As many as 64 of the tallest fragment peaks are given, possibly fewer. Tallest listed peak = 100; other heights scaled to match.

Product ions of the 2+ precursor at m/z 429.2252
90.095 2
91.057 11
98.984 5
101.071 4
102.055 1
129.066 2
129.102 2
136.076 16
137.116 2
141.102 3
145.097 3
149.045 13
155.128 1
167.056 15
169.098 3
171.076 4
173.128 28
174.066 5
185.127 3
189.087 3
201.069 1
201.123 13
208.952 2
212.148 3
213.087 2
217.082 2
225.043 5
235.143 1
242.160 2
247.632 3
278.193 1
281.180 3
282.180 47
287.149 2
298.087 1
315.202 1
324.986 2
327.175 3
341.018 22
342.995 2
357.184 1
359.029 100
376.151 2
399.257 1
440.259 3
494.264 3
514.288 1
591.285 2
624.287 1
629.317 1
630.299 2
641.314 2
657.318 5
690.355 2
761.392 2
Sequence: TVYPDPR(+10.01)
Probability: 80%
Other possibilities: TVYFAEK - 15%
Observed mass: 856.436 Da
Annotation, taking the likeliest candidate: 282.180 is y2 | 173.128 is a2 | 136.076 is Imm-Y | 201.123 is b2 | 657.318 is y5 | 185.127 is y1 | 494.264 is y4 | 247.632 is y4^2 | 376.151 is internal YPD

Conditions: Sample: Homo sapiens. Experimental condition: strain: HAP1; material: cells; dose: 5 µM; time: 4 hours; extract: diGly (ubiquitin remnant) peptide enrichment. The enzyme used for digestion was trypsin. Mass spectrometer Q Exactive Plus, fragmentation HCD.